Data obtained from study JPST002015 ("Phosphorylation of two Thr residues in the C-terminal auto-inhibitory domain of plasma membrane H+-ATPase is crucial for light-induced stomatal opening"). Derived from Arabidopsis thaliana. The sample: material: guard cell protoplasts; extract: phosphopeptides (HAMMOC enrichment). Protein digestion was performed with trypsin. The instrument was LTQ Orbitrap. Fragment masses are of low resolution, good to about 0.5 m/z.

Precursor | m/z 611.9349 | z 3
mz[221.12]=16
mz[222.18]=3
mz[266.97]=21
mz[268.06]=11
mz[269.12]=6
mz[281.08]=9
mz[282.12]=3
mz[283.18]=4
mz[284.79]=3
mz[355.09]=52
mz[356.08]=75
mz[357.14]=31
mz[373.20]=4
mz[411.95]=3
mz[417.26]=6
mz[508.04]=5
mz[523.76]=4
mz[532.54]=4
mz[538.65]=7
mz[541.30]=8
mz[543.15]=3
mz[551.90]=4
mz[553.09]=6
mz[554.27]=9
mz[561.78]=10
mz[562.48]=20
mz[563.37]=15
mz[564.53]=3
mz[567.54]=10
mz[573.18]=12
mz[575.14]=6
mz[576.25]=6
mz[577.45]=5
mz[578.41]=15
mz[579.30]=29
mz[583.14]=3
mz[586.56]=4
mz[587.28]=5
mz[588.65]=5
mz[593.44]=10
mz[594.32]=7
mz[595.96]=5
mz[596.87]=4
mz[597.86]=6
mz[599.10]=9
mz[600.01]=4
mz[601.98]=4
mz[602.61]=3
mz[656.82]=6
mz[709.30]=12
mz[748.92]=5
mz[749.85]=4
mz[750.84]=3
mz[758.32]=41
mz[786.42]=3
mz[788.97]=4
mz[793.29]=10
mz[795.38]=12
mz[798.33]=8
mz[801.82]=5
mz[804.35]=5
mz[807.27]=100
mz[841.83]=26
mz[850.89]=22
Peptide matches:
1. LIEEVSHSSGS(ph)PNPVSD [90%]
Formula: C73H117N20O33P; Share of listed intensity explained: 45%; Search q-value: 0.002
Identified fragments: y2 221.12 | y4 417.26 | y7 795.38 | y15²⁺ 804.35 | b3 356.08 | b15²⁺ 807.27 | b16²⁺ 850.89 | b16-H2O²⁺ 841.83 | b13²⁺ or b14-H3PO4²⁺ 709.30 | b14²⁺ or b15-H3PO4²⁺ 758.32 | precursor-H3PO4³⁺ 579.30